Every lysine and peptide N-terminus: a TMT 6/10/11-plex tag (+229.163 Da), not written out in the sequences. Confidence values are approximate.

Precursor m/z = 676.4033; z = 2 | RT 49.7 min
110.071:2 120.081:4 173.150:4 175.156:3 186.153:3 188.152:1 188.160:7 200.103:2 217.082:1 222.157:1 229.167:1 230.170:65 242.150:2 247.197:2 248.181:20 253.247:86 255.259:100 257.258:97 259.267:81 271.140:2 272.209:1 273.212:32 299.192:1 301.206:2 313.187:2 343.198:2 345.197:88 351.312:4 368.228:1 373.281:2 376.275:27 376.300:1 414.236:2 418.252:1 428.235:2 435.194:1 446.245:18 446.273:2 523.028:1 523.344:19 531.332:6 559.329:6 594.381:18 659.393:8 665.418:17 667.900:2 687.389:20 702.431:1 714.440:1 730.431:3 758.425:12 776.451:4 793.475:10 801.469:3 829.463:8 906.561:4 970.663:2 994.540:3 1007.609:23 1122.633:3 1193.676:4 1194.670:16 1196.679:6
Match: N[Deamidated]TIQAAFK
Confidence in the match: confident
Mass error: +0.6 ppm; Backbone bonds with an ion: 7 of 7; Protein match: Cupin type-1 domain-containing protein (KIW84_024656, A0A9D5BCZ9); Residues: 184-191; Taxon: Pisum sativum; Measured neutral mass: 1350.792 Da
Labelled peaks: {"b1": 345.197, "tag ion": 230.170, "y1": 376.275, "y7": 1007.609, "b4": 687.389, "y2": 523.344, "b2": 446.245, "y3": 594.381, "y4": 665.418, "b5": 758.425, "y5": 793.475, "b6": 829.463, "a4": 659.393, "b3": 559.329, "a3": 531.332, "y5-NH3": 776.451, "y6": 906.561, "imm(F)": 120.081, "a6": 801.469, "a5": 730.431, "int(QAA)": 271.140, "int(IQA)": 313.187, "b2-H2O": 428.235, "int(TIQ)": 343.198, "int(TIQA)": 414.236, "a2": 418.252}

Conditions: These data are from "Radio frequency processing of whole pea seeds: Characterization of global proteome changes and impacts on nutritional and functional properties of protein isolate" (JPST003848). This one is from Lathyrus oleraceus subsp. oleraceus. The sample: material: seed protein isolate. The peptides result from digestion with trypsin. The instrument was Q Exactive.